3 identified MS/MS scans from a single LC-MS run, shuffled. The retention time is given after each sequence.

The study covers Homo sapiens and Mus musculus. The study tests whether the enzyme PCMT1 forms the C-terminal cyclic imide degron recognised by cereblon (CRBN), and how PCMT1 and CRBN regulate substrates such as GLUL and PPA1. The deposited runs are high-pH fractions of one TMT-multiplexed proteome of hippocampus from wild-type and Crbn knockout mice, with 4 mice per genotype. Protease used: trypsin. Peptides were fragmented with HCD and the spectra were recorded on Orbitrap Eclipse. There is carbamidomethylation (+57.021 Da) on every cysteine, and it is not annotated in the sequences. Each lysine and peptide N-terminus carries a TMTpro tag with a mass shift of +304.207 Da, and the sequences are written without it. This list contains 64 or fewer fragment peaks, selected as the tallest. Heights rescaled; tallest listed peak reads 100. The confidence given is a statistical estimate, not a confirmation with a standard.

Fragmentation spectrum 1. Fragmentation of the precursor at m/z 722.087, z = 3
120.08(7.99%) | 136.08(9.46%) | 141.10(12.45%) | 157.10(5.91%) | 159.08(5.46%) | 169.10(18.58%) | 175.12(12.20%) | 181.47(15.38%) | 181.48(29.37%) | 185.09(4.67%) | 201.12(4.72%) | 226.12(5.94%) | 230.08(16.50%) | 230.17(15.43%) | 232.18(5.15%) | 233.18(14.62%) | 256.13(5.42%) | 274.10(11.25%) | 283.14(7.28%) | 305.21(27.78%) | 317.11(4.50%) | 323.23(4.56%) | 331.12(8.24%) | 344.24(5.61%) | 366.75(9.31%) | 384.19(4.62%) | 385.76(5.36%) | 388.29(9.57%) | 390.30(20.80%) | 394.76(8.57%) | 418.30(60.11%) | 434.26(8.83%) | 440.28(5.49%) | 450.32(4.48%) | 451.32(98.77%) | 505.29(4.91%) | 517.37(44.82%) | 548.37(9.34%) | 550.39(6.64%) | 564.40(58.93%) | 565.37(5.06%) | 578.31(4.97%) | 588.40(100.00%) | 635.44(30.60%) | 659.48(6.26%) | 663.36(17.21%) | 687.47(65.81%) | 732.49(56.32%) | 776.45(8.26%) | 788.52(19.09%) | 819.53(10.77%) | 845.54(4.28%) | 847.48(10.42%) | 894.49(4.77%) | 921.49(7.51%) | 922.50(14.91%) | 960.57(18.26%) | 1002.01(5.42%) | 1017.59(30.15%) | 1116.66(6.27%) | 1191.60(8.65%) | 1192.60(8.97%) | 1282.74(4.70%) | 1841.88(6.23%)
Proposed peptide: IVAVTGDGVNDSPALK
Conf.: secure, 99%
Competing matches: none
Annotation:
588.40 → b3
451.32 → y1
687.47 → b4
418.30 → b1
564.40 → y2
732.49 → y4
517.37 → b2
635.44 → y3
1017.59 → b8
305.21 → whole tag
390.30 → a1
788.52 → b5
169.10 → internal PA
960.57 → b7
230.08 → internal ND
141.10 → internal PA-CO
274.10 → internal TGD
819.53 → y5
366.75 → y4^2+
331.12 → internal TGDG
1116.66 → b9
659.48 → a4
157.10 → internal GV
159.08 → internal TG
256.13 → internal SPA
201.12 → internal VT
185.09 → internal SP
317.11 → internal NDS
845.54 → b6
tR = 113.3 min

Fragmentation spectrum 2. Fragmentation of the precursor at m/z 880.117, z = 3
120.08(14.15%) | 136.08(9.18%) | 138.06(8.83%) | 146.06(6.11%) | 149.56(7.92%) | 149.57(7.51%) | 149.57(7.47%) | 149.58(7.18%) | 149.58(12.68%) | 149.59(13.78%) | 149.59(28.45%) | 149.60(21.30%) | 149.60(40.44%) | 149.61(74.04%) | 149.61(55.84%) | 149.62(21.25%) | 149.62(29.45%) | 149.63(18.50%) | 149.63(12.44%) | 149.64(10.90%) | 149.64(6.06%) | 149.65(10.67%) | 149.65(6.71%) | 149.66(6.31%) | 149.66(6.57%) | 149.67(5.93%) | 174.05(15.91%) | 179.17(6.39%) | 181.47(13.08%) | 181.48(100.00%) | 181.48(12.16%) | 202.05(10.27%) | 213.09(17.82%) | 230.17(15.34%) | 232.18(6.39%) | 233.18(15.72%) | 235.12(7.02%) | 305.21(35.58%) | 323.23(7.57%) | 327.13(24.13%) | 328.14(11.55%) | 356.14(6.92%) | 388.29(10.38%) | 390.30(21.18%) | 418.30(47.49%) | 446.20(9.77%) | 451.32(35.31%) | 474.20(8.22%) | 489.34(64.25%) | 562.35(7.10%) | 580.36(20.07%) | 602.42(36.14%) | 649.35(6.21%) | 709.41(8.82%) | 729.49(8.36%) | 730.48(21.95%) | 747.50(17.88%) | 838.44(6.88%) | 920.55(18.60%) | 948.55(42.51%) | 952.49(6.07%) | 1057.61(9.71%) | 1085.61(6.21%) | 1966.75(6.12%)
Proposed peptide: LALQW(+31.99)HPDNFQNEEEK
Conf.: probable, 90%
Competing matches: none
Annotation:
489.34 → b2
418.30 → b1
948.55 → b5
602.42 → b3
305.21 → whole tag
451.32 → y1
327.13 → internal PDN
730.48 → b4
390.30 → a1
580.36 → y2
920.55 → a5
120.08 → imm(F)
1057.61 → a6
709.41 → y3
474.20 → internal PDNF
562.35 → y2-H2O
838.44 → y4
649.35 → b8^2+
1085.61 → b6
952.49 → y5
tR = 117.0 min

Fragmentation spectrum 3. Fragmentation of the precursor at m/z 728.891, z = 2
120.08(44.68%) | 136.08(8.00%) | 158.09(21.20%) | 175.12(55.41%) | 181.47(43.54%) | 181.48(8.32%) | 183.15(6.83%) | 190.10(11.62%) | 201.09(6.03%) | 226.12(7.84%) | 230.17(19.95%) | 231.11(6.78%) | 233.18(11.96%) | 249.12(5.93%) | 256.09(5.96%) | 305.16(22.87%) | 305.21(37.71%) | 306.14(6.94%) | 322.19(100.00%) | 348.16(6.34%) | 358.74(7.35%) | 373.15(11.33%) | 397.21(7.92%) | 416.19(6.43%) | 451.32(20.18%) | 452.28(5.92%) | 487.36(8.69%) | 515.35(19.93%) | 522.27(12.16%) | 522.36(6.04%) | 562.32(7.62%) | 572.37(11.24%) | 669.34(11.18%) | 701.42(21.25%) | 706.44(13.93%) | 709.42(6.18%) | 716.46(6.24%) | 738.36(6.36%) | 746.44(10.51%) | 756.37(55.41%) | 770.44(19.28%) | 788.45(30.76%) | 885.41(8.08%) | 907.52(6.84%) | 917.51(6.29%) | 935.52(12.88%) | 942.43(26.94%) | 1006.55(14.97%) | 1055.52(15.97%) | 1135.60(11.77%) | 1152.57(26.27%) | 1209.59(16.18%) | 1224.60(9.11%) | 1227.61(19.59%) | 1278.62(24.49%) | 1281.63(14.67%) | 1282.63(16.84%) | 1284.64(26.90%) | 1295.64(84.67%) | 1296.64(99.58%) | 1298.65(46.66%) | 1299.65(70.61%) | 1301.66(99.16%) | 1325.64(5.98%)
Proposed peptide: PLGESFAEFR
Conf.: secure, 99%
Competing matches: none
Annotation:
322.19 → y2
175.12 → y1
756.37 → y6
120.08 → imm(F)
305.21 → whole tag
788.45 → b5
942.43 → y8
305.16 → y2-NH3
701.42 → b4
158.09 → y1-NH3
515.35 → b2
770.44 → b5-H2O
1055.52 → y9
1006.55 → b7
935.52 → b6
522.27 → y4
1135.60 → b8
572.37 → b3
669.34 → y5
487.36 → a2
885.41 → y7
306.14 → internal SFA
907.52 → a6
738.36 → y6-H2O
348.16 → internal FAE
917.51 → b6-H2O
tR = 119.4 min